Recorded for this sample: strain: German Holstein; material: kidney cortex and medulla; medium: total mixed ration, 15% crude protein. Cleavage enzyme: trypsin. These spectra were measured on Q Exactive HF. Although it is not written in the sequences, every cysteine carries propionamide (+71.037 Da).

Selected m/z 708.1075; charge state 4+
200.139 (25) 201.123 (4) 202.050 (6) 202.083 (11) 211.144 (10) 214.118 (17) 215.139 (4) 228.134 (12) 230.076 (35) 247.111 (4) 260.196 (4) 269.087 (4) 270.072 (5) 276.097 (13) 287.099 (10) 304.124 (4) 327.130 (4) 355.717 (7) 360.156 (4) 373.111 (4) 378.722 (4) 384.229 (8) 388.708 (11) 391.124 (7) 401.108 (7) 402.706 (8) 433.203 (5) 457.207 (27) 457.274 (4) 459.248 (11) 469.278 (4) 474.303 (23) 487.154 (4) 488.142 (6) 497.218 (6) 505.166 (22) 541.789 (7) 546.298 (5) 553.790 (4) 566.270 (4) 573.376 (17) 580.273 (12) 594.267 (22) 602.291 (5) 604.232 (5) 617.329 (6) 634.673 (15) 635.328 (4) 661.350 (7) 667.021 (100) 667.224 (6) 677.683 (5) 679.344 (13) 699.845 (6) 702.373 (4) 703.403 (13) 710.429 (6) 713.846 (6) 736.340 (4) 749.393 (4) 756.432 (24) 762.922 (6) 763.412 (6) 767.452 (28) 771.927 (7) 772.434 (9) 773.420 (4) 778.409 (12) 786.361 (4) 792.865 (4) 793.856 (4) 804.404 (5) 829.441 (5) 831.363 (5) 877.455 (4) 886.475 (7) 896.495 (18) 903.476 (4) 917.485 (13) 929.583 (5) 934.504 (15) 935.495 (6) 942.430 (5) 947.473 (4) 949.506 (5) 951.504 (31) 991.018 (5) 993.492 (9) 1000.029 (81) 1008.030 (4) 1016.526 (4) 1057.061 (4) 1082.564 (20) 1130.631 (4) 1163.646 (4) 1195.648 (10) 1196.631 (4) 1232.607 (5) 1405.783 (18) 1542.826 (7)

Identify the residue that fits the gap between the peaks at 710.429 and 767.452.
Here the gap is 57.023, a match for glycine (G) with its residue mass of 57.021.

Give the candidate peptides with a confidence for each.
NDGW(diox)VNLPPFDHPLIWEGHVSLVR (0.90)

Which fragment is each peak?
int NL-CO (200.14), int SL (201.12), a2 (202.08), int LP (211.14), int VN (214.12), int NL (228.13), b2 (230.08), b3-H2O (269.09), b3-NH3 (270.07), int GW(diox) (276.10), b3 (287.10), y6 2+ (355.72), int PFD (360.16), y7 2+ (384.23), int DGW(diox) (391.12), int PPFD (457.21), y4-NH3 (457.27), y4 (474.30), b4-H2O (487.15), b4-NH3 (488.14), b4 (505.17), y9 2+ (541.79), y5 (573.38), int PPFDH (594.27), b5 (604.23), y16 3+ (634.67), y17 3+ (667.02), y12 2+ (703.40), y6 (710.43), y13-H2O 2+ (762.92), y13-NH3 2+ (763.41), y7 (767.45), y13 2+ (771.93), y13 2+ 13C (772.43), y14 2+ (829.44), b7 (831.36), y8 (896.50), y16 2+ (951.50), y17-H2O 2+ (991.02), y17 2+ (1000.03), y9 (1082.56), y10 (1195.65), y12 (1405.78)

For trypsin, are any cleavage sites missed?
Missed sites: 0.

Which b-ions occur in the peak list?
b2, b3, b4, b5 and b7.

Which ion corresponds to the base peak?
The ion y17 3+ gives the peak at m/z 667.021; it corresponds to the last 17 residues (PPFDHPLIWEGHVSLVR), charge 3+.